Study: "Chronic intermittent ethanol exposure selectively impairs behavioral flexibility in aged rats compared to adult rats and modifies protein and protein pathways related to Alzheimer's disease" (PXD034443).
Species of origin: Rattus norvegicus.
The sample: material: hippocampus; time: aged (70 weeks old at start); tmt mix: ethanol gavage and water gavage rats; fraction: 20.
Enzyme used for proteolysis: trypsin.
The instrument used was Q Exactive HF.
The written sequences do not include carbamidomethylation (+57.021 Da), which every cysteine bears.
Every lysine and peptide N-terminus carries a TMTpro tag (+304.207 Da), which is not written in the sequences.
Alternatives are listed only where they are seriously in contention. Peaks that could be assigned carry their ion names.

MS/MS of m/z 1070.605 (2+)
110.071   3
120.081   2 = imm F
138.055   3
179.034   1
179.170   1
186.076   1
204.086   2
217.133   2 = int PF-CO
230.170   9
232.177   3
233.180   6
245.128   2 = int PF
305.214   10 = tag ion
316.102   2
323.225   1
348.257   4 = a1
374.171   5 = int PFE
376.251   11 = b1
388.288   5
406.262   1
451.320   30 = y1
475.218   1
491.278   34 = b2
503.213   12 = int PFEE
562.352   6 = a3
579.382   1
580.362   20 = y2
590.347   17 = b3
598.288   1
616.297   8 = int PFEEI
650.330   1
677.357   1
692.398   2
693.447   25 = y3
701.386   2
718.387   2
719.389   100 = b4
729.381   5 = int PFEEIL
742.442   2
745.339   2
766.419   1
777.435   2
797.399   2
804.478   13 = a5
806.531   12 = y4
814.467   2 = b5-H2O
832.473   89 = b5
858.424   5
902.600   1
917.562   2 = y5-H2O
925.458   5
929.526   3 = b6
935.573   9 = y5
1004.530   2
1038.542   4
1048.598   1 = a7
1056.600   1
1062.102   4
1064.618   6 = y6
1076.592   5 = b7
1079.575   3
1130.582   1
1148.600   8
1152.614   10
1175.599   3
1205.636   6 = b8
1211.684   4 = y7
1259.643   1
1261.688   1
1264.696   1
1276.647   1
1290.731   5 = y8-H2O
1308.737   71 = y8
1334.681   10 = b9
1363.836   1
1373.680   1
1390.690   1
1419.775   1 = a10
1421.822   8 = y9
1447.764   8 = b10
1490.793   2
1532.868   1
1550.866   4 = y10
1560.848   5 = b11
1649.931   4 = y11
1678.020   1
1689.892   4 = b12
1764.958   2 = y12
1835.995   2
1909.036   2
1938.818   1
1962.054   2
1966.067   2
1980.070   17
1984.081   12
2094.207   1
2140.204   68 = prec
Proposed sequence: ADVEIPFEEILEK [99%]
Calculated mass: 2139.1960 Da | Intensity explained: 80% | Bond coverage: 12 of 12 | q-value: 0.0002 | Stretches of unproven order: none